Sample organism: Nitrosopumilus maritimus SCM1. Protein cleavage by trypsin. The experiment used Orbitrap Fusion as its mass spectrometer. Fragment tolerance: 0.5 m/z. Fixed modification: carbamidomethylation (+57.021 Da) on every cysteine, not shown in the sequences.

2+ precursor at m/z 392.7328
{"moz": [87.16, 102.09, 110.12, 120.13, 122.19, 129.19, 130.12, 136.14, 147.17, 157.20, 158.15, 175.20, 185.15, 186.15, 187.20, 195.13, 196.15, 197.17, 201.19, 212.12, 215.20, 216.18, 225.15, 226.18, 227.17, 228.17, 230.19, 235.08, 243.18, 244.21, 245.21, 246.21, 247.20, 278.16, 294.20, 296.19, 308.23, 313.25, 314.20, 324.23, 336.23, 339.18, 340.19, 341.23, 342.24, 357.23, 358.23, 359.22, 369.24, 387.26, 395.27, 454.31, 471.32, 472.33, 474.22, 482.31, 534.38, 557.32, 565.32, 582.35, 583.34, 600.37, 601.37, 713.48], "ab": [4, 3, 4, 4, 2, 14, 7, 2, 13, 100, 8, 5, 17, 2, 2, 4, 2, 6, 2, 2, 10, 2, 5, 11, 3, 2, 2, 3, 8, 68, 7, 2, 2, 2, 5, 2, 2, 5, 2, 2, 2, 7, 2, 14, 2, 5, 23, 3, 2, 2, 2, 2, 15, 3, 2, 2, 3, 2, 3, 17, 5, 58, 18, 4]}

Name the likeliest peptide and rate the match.
AIEINPK
How sure: 0.99

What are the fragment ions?
147.17: y1; 244.21: y2; 358.23: y3; 471.32: y4; 600.37: y5; 713.48: y6; 357.23: y6^2+; 185.15: b2; 129.19: y1-H2O; 226.18: y2-H2O; 341.23: y3-NH3; 582.35: y5-H2O; 296.19: b3-H2O; 157.20: a2; 359.22: y3 isotope; 472.33: y4 isotope; 601.37: y5 isotope

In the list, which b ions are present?
b2.

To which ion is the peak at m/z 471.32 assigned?
The ion at m/z 471.32 is y4, corresponding to the last 4 residues (INPK), charge 1+.